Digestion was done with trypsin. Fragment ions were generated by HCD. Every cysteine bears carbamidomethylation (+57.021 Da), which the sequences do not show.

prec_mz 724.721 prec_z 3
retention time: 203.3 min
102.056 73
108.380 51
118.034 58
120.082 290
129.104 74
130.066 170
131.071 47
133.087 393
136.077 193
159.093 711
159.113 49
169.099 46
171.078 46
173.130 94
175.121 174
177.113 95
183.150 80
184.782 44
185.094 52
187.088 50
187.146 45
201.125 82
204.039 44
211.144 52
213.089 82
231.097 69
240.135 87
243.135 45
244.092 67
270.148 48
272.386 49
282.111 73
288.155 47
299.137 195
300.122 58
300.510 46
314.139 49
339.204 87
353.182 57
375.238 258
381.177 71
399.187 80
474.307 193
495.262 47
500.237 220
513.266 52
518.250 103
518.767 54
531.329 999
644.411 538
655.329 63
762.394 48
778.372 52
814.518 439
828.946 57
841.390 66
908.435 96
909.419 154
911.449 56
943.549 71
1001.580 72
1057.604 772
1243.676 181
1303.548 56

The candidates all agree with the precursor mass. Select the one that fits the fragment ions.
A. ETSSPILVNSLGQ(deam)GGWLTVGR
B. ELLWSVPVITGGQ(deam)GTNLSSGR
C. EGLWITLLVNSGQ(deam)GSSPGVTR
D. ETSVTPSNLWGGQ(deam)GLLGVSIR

It's D: ETSVTPSNLWGGQ(deam)GLLGVSIR.

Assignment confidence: 99%
Explained peaks:
- 102.056: a1+
- 159.093: immonium W
- 173.130: internal-VT-CO
- 175.121: y1+
- 185.094: internal-PS
- 201.125: internal-VT
- 213.089: b2-H2O+
- 231.097: b2+
- 244.092: internal-GGQ(deam)
- 270.148: internal-TSV-H2O
- 288.155: internal-TSV
- 299.137: internal-PSN
- 300.122: b3-H2O+
- 375.238: y3+
- 399.187: b4-H2O+
- 474.307: y4+
- 500.237: b5-H2O+
- 518.250: b5+
- 531.329: y5+
- 644.411: y6+
- 814.518: y8+
- 911.449: b9-H2O+
- 943.549: y9+
- 1057.604: y11+
- 1243.676: y12+